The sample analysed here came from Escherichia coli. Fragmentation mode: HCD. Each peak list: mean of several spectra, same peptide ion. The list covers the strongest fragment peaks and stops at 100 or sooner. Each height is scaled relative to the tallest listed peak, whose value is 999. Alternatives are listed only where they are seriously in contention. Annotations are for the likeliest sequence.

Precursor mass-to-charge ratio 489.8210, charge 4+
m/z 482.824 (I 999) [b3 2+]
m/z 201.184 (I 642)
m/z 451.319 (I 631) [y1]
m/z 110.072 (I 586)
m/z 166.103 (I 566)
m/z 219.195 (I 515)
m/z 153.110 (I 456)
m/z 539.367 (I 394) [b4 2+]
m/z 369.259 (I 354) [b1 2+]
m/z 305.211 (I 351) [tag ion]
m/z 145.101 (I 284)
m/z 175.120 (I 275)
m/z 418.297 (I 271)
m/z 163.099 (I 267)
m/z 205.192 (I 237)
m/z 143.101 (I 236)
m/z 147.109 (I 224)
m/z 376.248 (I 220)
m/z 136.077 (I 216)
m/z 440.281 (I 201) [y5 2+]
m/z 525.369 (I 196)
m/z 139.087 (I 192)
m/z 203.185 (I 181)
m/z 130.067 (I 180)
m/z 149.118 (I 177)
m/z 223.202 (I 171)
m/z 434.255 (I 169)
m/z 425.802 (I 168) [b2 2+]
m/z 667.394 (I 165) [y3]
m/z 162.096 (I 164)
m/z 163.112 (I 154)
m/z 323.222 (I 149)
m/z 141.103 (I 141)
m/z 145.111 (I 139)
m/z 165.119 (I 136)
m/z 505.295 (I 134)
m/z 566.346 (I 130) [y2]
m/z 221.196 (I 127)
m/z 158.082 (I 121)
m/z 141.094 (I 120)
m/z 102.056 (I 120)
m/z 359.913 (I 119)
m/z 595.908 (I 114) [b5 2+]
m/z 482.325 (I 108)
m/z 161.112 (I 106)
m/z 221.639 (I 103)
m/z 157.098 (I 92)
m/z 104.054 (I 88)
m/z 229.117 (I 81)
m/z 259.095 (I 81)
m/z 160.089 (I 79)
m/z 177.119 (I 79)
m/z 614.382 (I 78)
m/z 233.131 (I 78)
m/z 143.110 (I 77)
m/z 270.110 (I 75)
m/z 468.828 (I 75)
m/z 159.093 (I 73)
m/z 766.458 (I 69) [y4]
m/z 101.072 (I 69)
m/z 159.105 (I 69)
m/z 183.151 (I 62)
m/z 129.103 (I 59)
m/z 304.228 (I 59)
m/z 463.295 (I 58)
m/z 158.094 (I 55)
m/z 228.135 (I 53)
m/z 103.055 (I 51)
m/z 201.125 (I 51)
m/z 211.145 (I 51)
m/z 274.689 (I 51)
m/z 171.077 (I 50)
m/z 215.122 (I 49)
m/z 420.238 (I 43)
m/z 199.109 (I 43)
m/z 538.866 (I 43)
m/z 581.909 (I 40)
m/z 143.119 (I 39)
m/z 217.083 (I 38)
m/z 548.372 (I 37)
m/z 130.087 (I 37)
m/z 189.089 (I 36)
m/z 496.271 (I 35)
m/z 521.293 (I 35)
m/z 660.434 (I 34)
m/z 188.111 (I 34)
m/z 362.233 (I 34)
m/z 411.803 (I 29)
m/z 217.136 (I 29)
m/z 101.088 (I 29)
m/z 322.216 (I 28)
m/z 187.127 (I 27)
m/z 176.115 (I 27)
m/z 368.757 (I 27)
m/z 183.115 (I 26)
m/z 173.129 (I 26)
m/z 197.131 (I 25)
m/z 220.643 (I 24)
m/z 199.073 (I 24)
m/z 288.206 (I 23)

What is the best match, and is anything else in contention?
  [iTRAQ8plex]-K[iTRAQ8plex]LNLLVTDK[iTRAQ8plex] (confidence 99%)

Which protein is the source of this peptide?
Glutamine--tRNA ligase (glnS, P00962), residues 273 to 281.

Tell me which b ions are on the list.
b1, b2, b3, b4 and b5.